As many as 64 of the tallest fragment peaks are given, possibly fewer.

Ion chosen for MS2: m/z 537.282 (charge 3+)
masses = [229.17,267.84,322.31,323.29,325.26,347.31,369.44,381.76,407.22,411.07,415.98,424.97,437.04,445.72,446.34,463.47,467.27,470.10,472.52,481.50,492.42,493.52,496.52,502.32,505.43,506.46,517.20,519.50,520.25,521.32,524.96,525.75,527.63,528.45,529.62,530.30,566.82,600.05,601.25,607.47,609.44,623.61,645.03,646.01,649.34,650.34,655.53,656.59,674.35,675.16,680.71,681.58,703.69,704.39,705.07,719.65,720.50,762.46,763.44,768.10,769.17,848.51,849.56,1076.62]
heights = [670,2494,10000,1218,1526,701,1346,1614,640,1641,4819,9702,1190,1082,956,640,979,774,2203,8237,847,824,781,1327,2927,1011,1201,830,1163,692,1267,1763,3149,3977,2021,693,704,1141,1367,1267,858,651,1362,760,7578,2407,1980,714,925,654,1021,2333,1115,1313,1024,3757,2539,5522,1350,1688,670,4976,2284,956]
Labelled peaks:
| m/z | ion |
|---|---|
| 267.84 | y4^2+ |
| 322.31 | y2 |
| 325.26 | y5^2+ |
| 381.76 | y6^2+ |
| 415.98 | b8-H2O^2+ |
| 424.97 | b8^2+ |
| 445.72 | y7^2+ |
| 472.52 | b9-H2O^2+ |
| 481.50 | b9^2+ |
| 502.32 | y8^2+ |
| 607.47 | b6 |
| 645.03 | b12^2+ |
| 649.34 | y5 |
| 650.34 | y5 isotope |
| 719.65 | y12^2+ |
| 762.46 | y6 |
| 763.44 | y6 isotope |
| 848.51 | b8 |
| 849.56 | b8 isotope |
| 1076.62 | b10 |
Likeliest peptide: TATHPVLQIDPDFR (99%)
Molecular formula: C72H112N20O22
Monoisotopic mass: 1608.8260 Da
Matched intensity: 57%
Cleavages seen: 7 of 13
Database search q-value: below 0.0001
Precursor neutral mass: 1608.824 Da
Order not fixed by the main ion series: T1-A2, T3-V6, P11-D12, F13-R14

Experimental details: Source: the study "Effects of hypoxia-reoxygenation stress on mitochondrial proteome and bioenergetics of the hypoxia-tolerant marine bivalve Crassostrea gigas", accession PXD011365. Organism: Magallana gigas. Experimental condition: material: gill mitochondria; extract: phosphoprotein-enriched mitochondrial proteins. The protease here was trypsin. MS2 resolution: low (0.5 m/z tolerance).